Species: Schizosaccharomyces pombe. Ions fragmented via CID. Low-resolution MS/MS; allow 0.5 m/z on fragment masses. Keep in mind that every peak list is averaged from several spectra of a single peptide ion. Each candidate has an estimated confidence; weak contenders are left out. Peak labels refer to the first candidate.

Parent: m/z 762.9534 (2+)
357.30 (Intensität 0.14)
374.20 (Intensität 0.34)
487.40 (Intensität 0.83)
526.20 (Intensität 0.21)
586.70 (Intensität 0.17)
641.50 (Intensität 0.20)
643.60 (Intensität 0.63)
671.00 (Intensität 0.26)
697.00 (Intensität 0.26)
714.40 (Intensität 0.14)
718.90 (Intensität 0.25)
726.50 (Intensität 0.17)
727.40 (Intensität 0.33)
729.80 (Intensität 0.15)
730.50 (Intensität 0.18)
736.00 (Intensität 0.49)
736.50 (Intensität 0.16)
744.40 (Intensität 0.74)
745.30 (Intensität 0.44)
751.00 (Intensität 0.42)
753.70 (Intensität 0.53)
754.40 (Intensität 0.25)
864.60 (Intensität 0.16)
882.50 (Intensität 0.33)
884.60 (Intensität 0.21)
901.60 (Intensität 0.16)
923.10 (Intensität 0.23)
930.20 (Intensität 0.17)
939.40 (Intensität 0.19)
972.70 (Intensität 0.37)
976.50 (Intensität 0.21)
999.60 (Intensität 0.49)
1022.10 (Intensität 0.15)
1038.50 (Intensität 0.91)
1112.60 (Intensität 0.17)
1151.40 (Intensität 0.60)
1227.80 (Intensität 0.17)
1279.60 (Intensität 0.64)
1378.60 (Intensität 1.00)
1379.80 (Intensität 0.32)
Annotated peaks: [(357.30, "y3-NH3+"), (374.20, "y3+"), (487.40, "y4+"), (526.20, "b5+"), (641.50, "b6+"), (643.60, "y6+"), (671.00, "y12++"), (726.50, "a7+"), (727.40, "y13++"), (736.50, "b7-H2O+"), (753.70, "parent-H2O++"), (864.60, "b8-H2O+"), (882.50, "b8+"), (884.60, "y8+"), (939.40, "b9+"), (999.60, "y9+"), (1038.50, "b10+"), (1112.60, "y10+"), (1151.40, "b11+"), (1227.80, "y11+"), (1279.60, "b12+"), (1378.60, "b13+")]
Peptide candidates:
1) AILDIDLQGVLQVK	confident, 99%
Chemical formula: C69H121N17O21
Theoretical neutral mass: 1523.8923 Da
Taxon: Schizosaccharomyces pombe
Order taken from the database: L7-Q8